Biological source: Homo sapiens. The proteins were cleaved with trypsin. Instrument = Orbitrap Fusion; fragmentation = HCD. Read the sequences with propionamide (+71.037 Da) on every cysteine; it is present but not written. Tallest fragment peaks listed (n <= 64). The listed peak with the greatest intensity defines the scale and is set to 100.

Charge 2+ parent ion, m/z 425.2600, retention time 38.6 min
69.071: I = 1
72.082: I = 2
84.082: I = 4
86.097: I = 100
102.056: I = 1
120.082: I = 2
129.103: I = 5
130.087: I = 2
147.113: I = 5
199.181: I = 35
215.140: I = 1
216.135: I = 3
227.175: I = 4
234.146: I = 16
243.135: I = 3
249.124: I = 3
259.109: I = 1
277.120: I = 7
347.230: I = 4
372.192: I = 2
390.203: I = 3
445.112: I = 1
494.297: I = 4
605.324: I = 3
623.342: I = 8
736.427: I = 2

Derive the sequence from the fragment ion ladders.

The precursor sits at m/z 425.2600 with charge 2+, so the neutral mass is 848.505 Da.

y series | from C-terminus | start H2O + H+ (19.018):
y1 147.113: +128.095 = K
y2 234.146: +87.033 = S
y3 347.230: +113.084 = L/I
y4 494.297: +147.067 = F
y5 623.342: +129.045 = E
y6 736.427: +113.085 = L/I
Mass difference, last y ion to MH+: 113.09 = L/I

Matched peptide: LIEFLSK. Calculated mass: 848.501 Da. The steps do not tell L from I, so the letters chosen there are not shown by the ladders.

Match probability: 99%
Peak assignments:
ion	m/z
immonium L/I	86.10
a2	199.18
y2	234.15
y5	623.34
int. EF	277.12
y1	147.11
y1-18	129.10
y3	347.23
immonium K-17	84.08
b2	227.18
y4	494.30
int. IE	243.14
int. IEF	390.20
int. EF-28	249.12
y2-18	216.14
immonium F	120.08
y1-17	130.09
int. IEF-18	372.19
y6	736.43
int. IE-28	215.14
int. EF-18	259.11
immonium E	102.06